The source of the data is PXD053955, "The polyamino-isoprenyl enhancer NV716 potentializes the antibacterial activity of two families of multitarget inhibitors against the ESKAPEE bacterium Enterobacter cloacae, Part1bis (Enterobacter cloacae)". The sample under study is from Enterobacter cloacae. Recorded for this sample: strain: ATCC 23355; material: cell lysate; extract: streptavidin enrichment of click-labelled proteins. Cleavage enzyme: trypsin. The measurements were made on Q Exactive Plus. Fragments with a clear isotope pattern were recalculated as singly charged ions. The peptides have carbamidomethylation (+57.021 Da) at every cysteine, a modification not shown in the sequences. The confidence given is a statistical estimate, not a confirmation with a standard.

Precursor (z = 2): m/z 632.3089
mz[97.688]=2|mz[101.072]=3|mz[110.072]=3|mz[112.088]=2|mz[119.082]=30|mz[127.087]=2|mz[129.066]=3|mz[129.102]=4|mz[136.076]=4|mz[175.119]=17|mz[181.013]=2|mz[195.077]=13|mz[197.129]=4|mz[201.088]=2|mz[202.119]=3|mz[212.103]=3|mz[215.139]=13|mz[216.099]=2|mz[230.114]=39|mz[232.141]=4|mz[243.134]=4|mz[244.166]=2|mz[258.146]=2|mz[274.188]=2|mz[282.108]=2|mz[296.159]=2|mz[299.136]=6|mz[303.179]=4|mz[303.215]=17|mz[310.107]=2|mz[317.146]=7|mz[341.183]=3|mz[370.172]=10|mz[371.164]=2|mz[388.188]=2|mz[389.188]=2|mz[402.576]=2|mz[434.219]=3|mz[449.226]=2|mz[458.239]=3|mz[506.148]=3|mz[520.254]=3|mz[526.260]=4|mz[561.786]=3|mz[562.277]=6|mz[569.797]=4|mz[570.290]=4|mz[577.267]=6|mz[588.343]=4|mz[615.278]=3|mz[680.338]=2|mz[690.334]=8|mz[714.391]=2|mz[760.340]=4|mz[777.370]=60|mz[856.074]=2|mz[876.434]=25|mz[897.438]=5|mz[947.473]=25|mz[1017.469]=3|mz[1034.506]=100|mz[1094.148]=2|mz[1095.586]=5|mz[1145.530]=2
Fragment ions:
m/z 1034.506: y(9)
m/z 777.370: y(6)
m/z 230.114: b(2)
m/z 947.473: y(8)
m/z 876.434: y(7)
m/z 175.119: y(1)
m/z 370.172: b(4)-H2O
m/z 690.334: y(5)
m/z 317.146: b(3)
m/z 299.136: b(3)-H2O
m/z 562.277: y(4)
m/z 760.340: y(6)-NH3
m/z 303.179: y(2)
m/z 434.219: y(3)
m/z 212.103: b(2)-H2O
m/z 101.072: immonium Q
m/z 202.119: a(2)
m/z 258.146: int SAV
m/z 389.188: y(6)++
m/z 1145.530: y(10)-NH3
m/z 388.188: b(4)
m/z 216.099: int QS
m/z 112.088: immonium R-NH3
Plausible peptides:
  TQSAVSQQMQR (prob. 99%)
Calculated mass: 1262.6037 Da
Precursor error: -0.4 ppm